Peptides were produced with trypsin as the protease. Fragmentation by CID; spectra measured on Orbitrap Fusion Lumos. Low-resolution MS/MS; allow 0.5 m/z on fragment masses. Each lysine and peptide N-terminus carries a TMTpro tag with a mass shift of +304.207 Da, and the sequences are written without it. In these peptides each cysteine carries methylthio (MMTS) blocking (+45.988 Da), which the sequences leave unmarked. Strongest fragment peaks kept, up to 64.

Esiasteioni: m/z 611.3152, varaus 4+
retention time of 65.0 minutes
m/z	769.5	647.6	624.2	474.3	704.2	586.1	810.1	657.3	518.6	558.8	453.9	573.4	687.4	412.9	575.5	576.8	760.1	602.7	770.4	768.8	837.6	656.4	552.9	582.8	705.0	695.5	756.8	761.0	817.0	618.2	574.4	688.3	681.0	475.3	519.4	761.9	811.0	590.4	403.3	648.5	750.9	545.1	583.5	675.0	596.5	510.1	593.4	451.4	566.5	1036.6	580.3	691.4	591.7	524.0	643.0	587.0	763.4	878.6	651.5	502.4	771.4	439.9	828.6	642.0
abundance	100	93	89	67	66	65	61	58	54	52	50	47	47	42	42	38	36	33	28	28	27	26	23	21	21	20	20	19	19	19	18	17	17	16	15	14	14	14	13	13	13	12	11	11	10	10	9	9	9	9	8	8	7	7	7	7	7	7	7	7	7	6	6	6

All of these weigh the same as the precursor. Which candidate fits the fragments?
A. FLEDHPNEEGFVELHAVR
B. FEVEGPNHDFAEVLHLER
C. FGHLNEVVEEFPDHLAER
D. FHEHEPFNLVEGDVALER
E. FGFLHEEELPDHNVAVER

Answer: E (FGFLHEEELPDHNVAVER). Compare the matched b and y ions: 6 for A, 3 for B, 3 for C, 6 for D and 25 for E.

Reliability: high, 99%
Identified fragments: 769.5 -> b(4), 647.6 -> b(8)++, 624.2 -> b(13)+++, 474.3 -> y(4), 704.2 -> b(9)++ or y(12)++, 586.1 -> b(12)+++, 810.1 -> b(11)++, 657.3 -> b(14)+++, 518.6 -> b(6)++ or y(9)++, 558.8 -> y(14)+++, 453.9 -> b(5)++, 573.4 -> y(5), 687.4 -> y(6), 412.9 -> y(7)++, 575.5 -> y(10)++, 770.4 -> b(4) M+1, 768.8 -> y(13)++, 837.6 -> y(14)++, 656.4 -> b(3), 582.8 -> b(7)++, 574.4 -> y(5) M+1, 688.3 -> y(6) M+1, 475.3 -> y(4) M+1, 403.3 -> y(3), 1036.6 -> y(9), 828.6 -> y(14)-H2O++